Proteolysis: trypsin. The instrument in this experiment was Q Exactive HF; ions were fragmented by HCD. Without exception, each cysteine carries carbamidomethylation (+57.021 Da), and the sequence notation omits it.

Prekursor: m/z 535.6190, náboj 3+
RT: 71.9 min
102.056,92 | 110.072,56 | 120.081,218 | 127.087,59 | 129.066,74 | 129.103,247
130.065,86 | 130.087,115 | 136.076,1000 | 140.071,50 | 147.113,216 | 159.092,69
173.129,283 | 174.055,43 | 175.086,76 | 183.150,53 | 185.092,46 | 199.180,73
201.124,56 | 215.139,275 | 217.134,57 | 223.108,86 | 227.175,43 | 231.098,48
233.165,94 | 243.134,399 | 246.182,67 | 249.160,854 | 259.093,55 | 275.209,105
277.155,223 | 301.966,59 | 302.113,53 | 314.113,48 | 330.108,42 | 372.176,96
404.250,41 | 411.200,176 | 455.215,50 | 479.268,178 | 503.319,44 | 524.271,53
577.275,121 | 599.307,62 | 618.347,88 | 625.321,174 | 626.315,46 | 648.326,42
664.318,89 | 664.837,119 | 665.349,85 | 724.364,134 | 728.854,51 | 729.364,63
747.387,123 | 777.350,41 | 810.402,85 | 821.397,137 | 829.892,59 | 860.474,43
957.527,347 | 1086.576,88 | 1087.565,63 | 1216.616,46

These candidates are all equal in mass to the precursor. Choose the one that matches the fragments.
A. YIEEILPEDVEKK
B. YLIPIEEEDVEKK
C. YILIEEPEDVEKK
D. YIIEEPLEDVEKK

D, i.e. YIIEEPLEDVEKK. Count of matched b and y ions: 10 for A, 7 for B, 7 for C and 12 for D.

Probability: 99%
Peak assignments:
* 147.113 = y1
* 275.209 = y2
* 404.250 = y3
* 503.319 = y4
* 618.347 = y5
* 747.387 = y6
* 860.474 = y7
* 957.527 = y8
* 479.268 = y8 2+
* 1086.576 = y9
* 277.155 = b2
* 648.326 = b5
* 129.103 = y1-H2O
* 130.087 = y1-NH3
* 599.307 = y10-H2O 2+
* 249.160 = a2
* 199.180 = int(II-CO)
* 215.139 = int(IE-CO)
* 227.175 = int(II)
* 231.098 = int(EE-CO)
* 243.134 = int(IE)
* 259.093 = int(EE)
* 372.176 = int(IEE)
* 455.215 = int(PLED)
* 102.056 = immonium E
* 136.076 = immonium Y